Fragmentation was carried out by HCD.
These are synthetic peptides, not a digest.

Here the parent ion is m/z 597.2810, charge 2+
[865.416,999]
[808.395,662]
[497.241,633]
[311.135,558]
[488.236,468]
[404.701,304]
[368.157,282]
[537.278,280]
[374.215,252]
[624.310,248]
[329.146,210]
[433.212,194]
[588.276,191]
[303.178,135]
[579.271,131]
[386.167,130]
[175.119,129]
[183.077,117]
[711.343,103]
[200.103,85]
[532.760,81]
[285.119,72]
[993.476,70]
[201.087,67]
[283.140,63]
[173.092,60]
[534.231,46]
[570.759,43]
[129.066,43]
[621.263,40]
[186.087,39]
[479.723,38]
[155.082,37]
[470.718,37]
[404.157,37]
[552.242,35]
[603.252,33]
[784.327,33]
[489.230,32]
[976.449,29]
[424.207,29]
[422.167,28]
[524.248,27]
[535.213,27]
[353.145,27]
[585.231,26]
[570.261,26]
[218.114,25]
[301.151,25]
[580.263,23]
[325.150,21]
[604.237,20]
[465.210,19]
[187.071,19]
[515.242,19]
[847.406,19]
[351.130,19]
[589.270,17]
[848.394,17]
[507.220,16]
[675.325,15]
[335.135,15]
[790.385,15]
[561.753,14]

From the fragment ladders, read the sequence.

Precursor m/z = 597.2810, charge = 2+, neutral mass = 1192.547 Da.

The y ions, taken from the C-terminus, build up from water plus a proton (19.018):
y1 175.119: +156.101 = R
y2 303.178: +128.059 = Q
y3 374.215: +71.037 = A
y4 537.278: +163.063 = Y
y5 624.310: +87.032 = S
y6 711.343: +87.033 = S
y7 808.395: +97.052 = P
y8 865.416: +57.021 = G
y9 993.476: +128.060 = Q
Going from the last y ion to the whole peptide (MH+): 200.08 = a mass that would fit A + E

Stepping through the b ions from the N-terminus, beginning from a proton (1.007):
b2 201.087: +200.080 = a mass that would fit A + E
b3 329.146: +128.059 = Q
b4 386.167: +57.021 = G

From these steps alone: [200.080 Da]QGPSSYAQR.

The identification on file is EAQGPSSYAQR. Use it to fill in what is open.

EA accounts for the 200.080 gap (calc. 200.080).
Calculated mass 1192.547 Da; observed 1192.547 Da.

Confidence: confident
Interpreted peaks:
- 175.119: y1
- 303.178: y2
- 374.215: y3
- 537.278: y4
- 624.310: y5
- 711.343: y6
- 808.395: y7
- 404.701: y7++
- 865.416: y8
- 433.212: y8++
- 993.476: y9
- 497.241: y9++
- 532.760: y10++
- 201.087: b2
- 329.146: b3
- 386.167: b4
- 790.385: y7-H2O
- 847.406: y8-H2O
- 848.394: y8-NH3
- 424.207: y8-H2O++
- 976.449: y9-NH3
- 488.236: y9-H2O++
- 524.248: y10-NH3++
- 183.077: b2-H2O
- 311.135: b3-H2O
- 368.157: b4-H2O
- 465.210: b5-H2O
- 552.242: b6-H2O
- 173.092: a2
- 301.151: a3
- 588.276: precursor-H2O++
- 155.082: int. GP
- 186.087: int. QG
- 200.103: int. AQ
- 283.140: int. QGP